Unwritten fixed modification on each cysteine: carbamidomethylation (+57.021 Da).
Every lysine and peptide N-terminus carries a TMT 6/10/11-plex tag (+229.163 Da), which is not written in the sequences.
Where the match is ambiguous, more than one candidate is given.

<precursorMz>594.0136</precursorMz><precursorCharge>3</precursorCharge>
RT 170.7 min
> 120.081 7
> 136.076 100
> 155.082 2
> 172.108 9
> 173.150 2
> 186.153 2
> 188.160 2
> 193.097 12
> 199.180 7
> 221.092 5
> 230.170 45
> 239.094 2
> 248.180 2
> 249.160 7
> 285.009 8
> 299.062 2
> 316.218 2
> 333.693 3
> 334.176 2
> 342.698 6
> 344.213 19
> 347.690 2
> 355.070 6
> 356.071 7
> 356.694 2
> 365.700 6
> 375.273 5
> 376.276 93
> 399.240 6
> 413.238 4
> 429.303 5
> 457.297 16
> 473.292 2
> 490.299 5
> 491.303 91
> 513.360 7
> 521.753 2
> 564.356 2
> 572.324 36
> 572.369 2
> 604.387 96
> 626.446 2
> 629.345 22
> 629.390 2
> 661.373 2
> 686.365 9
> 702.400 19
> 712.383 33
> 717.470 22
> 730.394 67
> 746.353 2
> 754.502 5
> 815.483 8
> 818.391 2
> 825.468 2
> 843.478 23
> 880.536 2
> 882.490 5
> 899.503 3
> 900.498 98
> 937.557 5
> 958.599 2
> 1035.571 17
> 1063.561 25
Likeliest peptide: NLDGTLGYLLDK (prob. 0.99)
Modified residues: only the fixed ones
Molecular formula: C75[13C]8H136N16[15N]2O24
Calculated mass: 1779.0184 Da
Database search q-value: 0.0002
Protein: Protein zer-1 homolog (ZER1, Q7Z7L7)
Neutral mass: 1779.019 Da
Residues the ladder does not order: none
Fragment matches:
immonium Y: 136.08
int. GY-28: 193.10
int. GY: 221.09
intact tag: 230.17
a1: 316.22
int. LGY: 334.18
b1: 344.21
y1: 376.28
a2: 429.30
b2: 457.30
y2-18: 473.29
y2: 491.30
b3: 572.32
y3: 604.39
b4: 629.35
a5: 702.40
b5-18: 712.38
y4: 717.47
b5: 730.39
a6: 815.48
b6-18: 825.47
b6: 843.48
y5: 880.54
b7-18: 882.49
b7: 900.50
y6: 937.56
a8: 1035.57
b8: 1063.56

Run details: The biological source of the sample is Homo sapiens. Recorded for this sample: material: lung tissue; clinical group: never-smoker lung adenocarcinoma without EGFR or ALK alteration; extract: tryptic peptides, high-pH reversed-phase fraction, global proteome; fraction: 9. Digestion protease: trypsin. These are HCD spectra acquired on Q Exactive.